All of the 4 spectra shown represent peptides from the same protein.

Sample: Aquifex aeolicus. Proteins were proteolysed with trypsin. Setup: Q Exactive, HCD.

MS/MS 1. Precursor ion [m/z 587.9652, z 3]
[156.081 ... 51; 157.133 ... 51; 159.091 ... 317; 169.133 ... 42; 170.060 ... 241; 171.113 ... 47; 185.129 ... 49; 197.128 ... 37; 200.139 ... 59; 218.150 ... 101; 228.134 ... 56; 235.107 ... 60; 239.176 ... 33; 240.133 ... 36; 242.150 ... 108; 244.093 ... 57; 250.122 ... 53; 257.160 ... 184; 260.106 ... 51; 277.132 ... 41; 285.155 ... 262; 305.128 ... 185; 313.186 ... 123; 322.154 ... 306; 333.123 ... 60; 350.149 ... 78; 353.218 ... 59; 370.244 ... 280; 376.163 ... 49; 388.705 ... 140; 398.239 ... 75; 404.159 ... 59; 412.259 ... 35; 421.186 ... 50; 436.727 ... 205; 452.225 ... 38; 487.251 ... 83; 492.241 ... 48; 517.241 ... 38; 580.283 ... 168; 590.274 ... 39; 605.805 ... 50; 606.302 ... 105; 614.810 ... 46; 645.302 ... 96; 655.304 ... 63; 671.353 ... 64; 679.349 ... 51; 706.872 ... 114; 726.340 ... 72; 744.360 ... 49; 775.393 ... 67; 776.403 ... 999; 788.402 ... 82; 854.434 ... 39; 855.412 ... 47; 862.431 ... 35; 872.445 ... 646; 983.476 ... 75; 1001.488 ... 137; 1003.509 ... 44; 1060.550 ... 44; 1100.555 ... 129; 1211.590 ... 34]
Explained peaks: {"872.45": "y8+", "159.09": "immonium W", "322.15": "a2+", "436.73": "y8++", "1001.49": "y9+", "1100.56": "y10+", "313.19": "int(ALQ)", "706.87": "y13++", "242.15": "int(LQ)", "606.30": "y11-NH3++", "218.15": "y2+", "645.30": "b5-NH3+", "788.40": "y14++", "350.15": "b2+", "983.48": "y9-H2O+", "775.39": "y7+", "671.35": "y12++", "655.30": "int(PGKENE)", "235.11": "int(YA)", "200.14": "y2-H2O+", "244.09": "int(EN)", "228.13": "int(QV)", "157.13": "int(AL-CO)", "421.19": "b3+", "605.81": "y11-H2O++", "185.13": "int(AL)", "492.24": "y9-H2O++", "855.41": "y8-NH3+", "614.81": "y11++", "854.43": "y8-H2O+", "590.27": "y5+", "1211.59": "y11-NH3+"}
Peptide: WYALQVEPGKENEAK
Probability correct: 99%
Other contenders: none

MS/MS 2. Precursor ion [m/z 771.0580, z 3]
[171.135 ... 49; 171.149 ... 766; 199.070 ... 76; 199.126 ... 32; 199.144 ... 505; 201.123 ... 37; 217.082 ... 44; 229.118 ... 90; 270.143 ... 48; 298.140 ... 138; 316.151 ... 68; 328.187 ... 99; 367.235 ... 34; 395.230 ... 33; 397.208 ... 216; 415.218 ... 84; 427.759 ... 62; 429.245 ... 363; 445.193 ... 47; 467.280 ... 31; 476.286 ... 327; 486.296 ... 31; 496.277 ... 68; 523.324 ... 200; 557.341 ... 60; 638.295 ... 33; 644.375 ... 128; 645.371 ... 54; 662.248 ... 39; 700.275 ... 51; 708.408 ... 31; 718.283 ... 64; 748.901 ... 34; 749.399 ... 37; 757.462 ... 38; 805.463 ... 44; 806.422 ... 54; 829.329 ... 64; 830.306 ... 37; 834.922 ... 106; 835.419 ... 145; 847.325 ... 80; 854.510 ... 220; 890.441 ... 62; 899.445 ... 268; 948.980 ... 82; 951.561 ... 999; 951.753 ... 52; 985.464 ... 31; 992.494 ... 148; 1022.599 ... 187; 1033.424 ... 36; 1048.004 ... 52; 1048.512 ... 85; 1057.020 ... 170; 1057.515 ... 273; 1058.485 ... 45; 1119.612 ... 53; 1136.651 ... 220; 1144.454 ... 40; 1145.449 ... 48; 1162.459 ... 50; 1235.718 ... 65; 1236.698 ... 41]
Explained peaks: {"951.56": "y9+", "171.15": "a2+", "199.14": "b2+", "429.25": "y4+", "476.29": "y9++", "1057.52": "y20++ M+1", "899.45": "y17++", "854.51": "y8+", "1136.65": "y11+", "397.21": "b4-H2O+", "523.32": "int(PPISK)", "1022.60": "y10+", "1057.02": "y20++", "992.49": "y19++", "835.42": "y16++ M+1", "298.14": "int(VES-H2O)", "644.38": "y6+", "834.92": "y16++", "328.19": "b3+", "229.12": "int(VE)", "1048.51": "y20-NH3++", "415.22": "b4+", "948.98": "y18++", "199.07": "int(ES-H2O)", "496.28": "b5-H2O+", "316.15": "int(VES)", "1235.72": "y12+", "890.44": "y17-H2O++", "427.76": "y8++", "557.34": "y5+", "806.42": "y15++", "1119.61": "y11-NH3+", "1048.00": "y20-H2O++", "445.19": "int(ESVE)", "217.08": "int(ES)", "757.46": "y7+", "749.40": "y14++ M+1", "201.12": "int(IS)", "748.90": "y14++", "395.23": "int(PPIS)", "467.28": "y9-H2O++"}
Peptide: VVESVEGDTC[Carbamidomethyl]VNAPPISKPGQK
Probability correct: 99%
Other contenders: none

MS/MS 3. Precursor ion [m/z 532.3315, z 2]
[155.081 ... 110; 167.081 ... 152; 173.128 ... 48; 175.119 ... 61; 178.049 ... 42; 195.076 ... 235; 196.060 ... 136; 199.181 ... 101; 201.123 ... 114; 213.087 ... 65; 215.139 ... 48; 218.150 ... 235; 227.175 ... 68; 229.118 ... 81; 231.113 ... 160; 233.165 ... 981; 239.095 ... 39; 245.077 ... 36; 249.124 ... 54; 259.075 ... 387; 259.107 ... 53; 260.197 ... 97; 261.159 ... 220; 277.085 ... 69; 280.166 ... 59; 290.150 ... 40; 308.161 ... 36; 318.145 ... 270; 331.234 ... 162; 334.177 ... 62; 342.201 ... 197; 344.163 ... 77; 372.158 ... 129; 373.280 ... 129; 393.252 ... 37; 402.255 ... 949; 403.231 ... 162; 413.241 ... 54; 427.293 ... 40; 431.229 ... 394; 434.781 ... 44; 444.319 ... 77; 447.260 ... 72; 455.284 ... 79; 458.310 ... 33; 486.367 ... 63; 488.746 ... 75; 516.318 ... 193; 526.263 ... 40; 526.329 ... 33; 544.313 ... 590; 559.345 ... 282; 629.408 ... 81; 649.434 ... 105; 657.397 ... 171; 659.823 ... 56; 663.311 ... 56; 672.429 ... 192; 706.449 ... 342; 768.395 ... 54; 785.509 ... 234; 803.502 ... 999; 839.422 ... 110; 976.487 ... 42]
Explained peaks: {"803.50": "y7+", "233.17": "a2+", "402.26": "y7++", "544.31": "int(PGYIL)", "431.23": "int(PGYI)", "706.45": "y6+", "318.15": "int(PGY)", "261.16": "b2+", "657.40": "int(PGYILI)", "373.28": "y3+", "649.43": "y5+", "260.20": "y2+", "447.26": "int(GYIL)", "486.37": "y4+", "334.18": "int(GYI)"}
Peptide: IFPGYILIK
Probability correct: 99%
Other contenders: none
Apparently also in the isolation window: EM[Oxidation]LIDILAK (2+, m/z 531.30): y2+ 218.15, b2+ 277.09, y3+ 331.23, y4+ 444.32, y5+ 559.35, y6+ 672.43, y7+ 785.51

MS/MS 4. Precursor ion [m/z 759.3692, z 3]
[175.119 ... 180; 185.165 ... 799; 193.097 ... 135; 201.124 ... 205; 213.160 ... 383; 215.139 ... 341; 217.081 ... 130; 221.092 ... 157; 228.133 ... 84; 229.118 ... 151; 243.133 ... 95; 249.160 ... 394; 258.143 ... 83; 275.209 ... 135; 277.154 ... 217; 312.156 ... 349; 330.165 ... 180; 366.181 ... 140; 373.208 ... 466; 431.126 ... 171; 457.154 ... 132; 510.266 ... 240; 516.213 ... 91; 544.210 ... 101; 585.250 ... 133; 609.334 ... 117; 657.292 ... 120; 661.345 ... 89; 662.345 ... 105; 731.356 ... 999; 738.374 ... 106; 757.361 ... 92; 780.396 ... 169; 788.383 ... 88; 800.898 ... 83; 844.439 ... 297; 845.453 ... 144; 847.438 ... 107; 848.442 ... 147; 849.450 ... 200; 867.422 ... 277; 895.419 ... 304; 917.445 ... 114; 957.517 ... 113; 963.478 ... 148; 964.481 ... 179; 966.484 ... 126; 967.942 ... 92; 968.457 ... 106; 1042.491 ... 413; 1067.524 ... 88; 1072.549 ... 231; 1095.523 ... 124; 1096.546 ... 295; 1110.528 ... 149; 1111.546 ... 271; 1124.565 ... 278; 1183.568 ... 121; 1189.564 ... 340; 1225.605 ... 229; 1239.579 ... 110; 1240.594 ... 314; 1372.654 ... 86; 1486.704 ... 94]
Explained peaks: {"185.17": "a2+", "373.21": "y3+", "213.16": "b2+", "312.16": "int(TVE-H2O)", "1124.57": "y10+", "867.42": "y7+", "510.27": "y4+", "1225.61": "y11+", "330.17": "int(TVE)", "966.48": "y8+", "609.33": "y5+", "738.37": "y6+", "1486.70": "y13+", "967.94": "y17++", "1067.52": "y9+", "1372.65": "y12+", "258.14": "y2-H2O+"}
Peptide: VIEGPFM[Oxidation]NFTGTVEEVHPEK
Probability correct: 99%
Other contenders: none

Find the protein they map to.
Transcription termination/antitermination protein NusG (nusG, O67757).

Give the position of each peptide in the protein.
WYALQVEPGKENEAK (13-27), VVESVEGDTCVNAPPISKPGQK (95-116), IFPGYILIK (134-142), VIEGPFMNFTGTVEEVHPEK (203-222).

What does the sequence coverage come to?
The peptides include 66 of the 248 residues of the protein (27%).